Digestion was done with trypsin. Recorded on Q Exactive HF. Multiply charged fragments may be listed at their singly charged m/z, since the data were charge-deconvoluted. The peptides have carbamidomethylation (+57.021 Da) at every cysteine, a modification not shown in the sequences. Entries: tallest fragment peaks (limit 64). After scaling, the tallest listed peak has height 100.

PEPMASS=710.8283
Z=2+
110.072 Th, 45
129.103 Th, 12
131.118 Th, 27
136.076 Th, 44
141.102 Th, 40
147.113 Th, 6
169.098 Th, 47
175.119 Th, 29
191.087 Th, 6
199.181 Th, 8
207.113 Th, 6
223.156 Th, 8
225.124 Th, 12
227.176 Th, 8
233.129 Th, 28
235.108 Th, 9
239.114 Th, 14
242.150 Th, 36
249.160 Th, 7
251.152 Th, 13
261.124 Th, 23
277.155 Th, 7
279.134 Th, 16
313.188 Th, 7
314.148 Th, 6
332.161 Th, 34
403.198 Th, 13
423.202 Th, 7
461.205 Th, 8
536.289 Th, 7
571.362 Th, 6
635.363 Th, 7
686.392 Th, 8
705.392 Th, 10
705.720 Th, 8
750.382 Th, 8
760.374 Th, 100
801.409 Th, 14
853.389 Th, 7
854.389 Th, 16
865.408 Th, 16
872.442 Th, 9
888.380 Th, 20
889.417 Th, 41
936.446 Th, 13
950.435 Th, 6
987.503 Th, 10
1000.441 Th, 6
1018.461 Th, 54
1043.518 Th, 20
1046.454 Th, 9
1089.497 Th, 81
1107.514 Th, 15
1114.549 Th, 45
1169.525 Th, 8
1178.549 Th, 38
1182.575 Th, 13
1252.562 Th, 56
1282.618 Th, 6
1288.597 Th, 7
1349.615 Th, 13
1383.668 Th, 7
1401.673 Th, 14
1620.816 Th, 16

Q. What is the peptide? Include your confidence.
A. APYAEEPTNWSR
Assignment confidence: high, 99%

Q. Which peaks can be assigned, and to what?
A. 136.076 immonium Y | 141.102 a2 | 169.098 b2 | 175.119 y1 | 207.113 internal YA-CO | 233.129 internal PY-CO | 235.108 internal YA | 261.124 internal PY | 314.148 b3-H2O | 332.161 b3 | 403.198 b4 | 461.205 internal PYAE | 760.374 y6 | 889.417 y7 | 1000.441 y8-H2O | 1018.461 y8 | 1089.497 y9 | 1252.562 y10 | 1349.615 y11

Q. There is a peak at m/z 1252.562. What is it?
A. The signal at m/z 1252.562 is annotated y10: the last 10 residues (YAEEPTNWSR), charge 1+.

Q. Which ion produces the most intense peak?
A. m/z 760.374 = y6; the last 6 residues (PTNWSR), charge 1+.